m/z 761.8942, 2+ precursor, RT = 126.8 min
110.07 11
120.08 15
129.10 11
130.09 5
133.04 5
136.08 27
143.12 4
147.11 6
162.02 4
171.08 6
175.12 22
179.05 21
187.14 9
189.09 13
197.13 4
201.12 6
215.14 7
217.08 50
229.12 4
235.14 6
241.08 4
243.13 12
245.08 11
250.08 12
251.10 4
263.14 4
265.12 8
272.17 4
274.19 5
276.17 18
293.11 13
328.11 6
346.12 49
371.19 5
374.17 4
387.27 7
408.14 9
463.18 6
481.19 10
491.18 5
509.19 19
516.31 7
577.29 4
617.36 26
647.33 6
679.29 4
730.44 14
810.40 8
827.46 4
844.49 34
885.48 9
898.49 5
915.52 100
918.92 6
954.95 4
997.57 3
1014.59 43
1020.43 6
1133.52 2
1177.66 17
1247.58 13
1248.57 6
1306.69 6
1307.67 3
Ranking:
#1 TDEYVANLTELVR - 99%
Formula: C66H107N17O24 | Monoisotopic mass: 1521.7675 Da | Matched intensity: 72% | Backbone bonds with an ion: 11 of 12 | Source protein: SWI/SNF-related matrix-associated actin-dependent regulator of chromatin subfamily A member 4 (SMARCA4, P51532) | Residues: 557-569 | Residues whose order the peaks leave open: T1-D2
Peak annotations:
915.52 → y8
217.08 → b2
346.12 → b3
1014.59 → y9
844.49 → y7
136.08 → Imm-Y
617.36 → y5
175.12 → y1
509.19 → b4
1177.66 → y10
730.44 → y6
189.09 → a2
293.11 → int. EY
243.13 → int. EL
245.08 → int. DE
481.19 → a4
187.14 → int. LT-28
408.14 → int. DEY
265.12 → int. EY-28
516.31 → y4
387.27 → y3
215.14 → int. LT
235.14 → int. YV-28
1306.69 → y11
328.11 → b3-18
274.19 → y2
491.18 → b4-18
898.49 → y8-17
197.13 → int. LT-18
263.14 → int. YV
827.46 → y7-17
679.29 → b6
997.57 → y9-17

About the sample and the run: Sampled organism(s): Homo sapiens. Conditions of this sample: strain: K562; treatment: none (nuclear proteome); extract: nuclear extract, FASP digest; method: label-free, SAX fractionation; fraction: SAX pH 3. The fragmentation method was HCD.